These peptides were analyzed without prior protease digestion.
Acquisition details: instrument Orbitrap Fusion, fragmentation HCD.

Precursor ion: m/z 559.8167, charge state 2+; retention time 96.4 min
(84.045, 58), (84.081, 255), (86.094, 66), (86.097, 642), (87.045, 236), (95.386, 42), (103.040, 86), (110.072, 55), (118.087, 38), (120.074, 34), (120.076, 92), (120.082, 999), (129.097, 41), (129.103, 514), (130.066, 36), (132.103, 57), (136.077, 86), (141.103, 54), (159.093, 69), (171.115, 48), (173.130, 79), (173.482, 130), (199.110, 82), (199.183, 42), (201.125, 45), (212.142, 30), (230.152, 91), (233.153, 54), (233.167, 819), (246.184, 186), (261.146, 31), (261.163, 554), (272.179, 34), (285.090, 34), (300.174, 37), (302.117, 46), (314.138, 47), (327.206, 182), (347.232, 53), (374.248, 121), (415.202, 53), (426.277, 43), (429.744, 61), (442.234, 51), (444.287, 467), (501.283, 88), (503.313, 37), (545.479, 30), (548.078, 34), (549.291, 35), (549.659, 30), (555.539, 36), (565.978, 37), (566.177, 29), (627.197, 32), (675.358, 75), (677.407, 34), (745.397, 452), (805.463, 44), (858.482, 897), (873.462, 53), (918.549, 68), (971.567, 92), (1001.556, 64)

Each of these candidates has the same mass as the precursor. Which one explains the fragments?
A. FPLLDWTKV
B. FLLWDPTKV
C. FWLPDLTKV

B = FLLWDPTKV.

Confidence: 0.99
Annotated peaks:
ion	m/z
immonium F	120.082
y7	858.482
a2	233.167
immonium L/I	86.097
b2	261.163
y4	444.287
y6	745.397
immonium K-NH3	84.081
y2	246.184
int PTK	327.206
b3	374.248
y8	971.567
int TK	230.152
b8^2	501.283
int PT	199.110
b5	675.358
immonium W	159.093
b8	1001.556
y7^2	429.744
y3	347.232
int LWD	415.202
b7	873.462
int DPTK	442.234
int PT-CO	171.115
int DPT	314.138
int WD	302.117
y4-H2O	426.277
y1	118.087
int LW	300.174
int LW-CO	272.179
int TK-H2O	212.142